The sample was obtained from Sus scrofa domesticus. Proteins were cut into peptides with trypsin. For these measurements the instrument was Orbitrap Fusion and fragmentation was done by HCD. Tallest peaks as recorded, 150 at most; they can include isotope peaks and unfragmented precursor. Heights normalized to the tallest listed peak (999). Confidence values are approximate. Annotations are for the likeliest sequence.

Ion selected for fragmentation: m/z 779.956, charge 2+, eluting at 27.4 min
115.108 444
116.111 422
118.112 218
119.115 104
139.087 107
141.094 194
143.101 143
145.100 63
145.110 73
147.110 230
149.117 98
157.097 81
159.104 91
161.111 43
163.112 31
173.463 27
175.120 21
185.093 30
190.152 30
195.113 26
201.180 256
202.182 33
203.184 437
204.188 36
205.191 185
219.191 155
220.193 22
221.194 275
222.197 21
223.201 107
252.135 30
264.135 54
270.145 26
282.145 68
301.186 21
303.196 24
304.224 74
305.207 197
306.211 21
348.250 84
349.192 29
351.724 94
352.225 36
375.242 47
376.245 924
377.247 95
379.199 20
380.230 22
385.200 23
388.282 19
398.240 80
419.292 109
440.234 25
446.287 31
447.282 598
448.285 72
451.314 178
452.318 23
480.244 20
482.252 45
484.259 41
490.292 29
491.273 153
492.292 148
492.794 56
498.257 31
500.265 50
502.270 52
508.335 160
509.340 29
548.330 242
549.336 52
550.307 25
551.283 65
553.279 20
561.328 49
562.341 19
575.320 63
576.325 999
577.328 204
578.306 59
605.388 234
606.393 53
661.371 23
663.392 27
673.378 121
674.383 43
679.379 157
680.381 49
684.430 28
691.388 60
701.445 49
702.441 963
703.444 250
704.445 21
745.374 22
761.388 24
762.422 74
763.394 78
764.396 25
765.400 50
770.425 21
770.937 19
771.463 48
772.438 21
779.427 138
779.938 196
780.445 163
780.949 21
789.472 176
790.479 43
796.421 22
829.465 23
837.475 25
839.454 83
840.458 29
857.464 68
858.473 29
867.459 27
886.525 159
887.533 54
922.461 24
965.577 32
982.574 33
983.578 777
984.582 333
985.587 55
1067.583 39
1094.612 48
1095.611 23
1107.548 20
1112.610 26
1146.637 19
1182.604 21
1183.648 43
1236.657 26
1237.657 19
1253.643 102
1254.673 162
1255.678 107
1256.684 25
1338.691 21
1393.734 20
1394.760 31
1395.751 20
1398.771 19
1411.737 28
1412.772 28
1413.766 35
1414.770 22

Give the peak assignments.
y1 +K(itraq8) 451.314
y2 +G 508.335
y3 +P 605.388
y4 +P 702.441
y5 +S 789.472
y6 +P 886.525
y7 +P 983.578
y7^2+ 492.292
y8 +E 1112.610
y9 +A 1183.648
b1 +(itraq8)-A 376.245
b2 +A 447.282
b3 +E 576.325
b4 +P 673.378
b5 +P 770.425
b6 +S 857.464
y4-H2O 684.430
y5-H2O 771.463
y5-NH3 772.438
y7-H2O 965.577
y8-H2O 1094.612
b6-H2O 839.454
a1 348.250
a2 419.292
a3 548.330
a6 829.465
parent-H2O^2+ 770.937
PP internal 195.113
PPS internal 282.145
reporter ion 115.108
reporter ion 116.111
reporter ion 118.112
reporter ion 119.115
b1 isotope 377.247
b2 isotope 448.285
y1 isotope 452.318
y7^2+ isotope 492.794
y2 isotope 509.340
a3 isotope 549.336
b3 isotope 577.328
y3 isotope 606.393
b4 isotope 674.383
y4 isotope 703.444
y4 2nd isotope 704.445
y5 isotope 790.479
b6-H2O isotope 840.458
b6 isotope 858.473
y6 isotope 887.533
y7 isotope 984.582
y7 2nd isotope 985.587
y8-H2O isotope 1095.611

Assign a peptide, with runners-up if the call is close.
1. (itraq8)-AAEPPSPPGK(itraq8)	confident

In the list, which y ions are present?
y1, y2, y3, y4, y5, y6, y7, y8 and y9.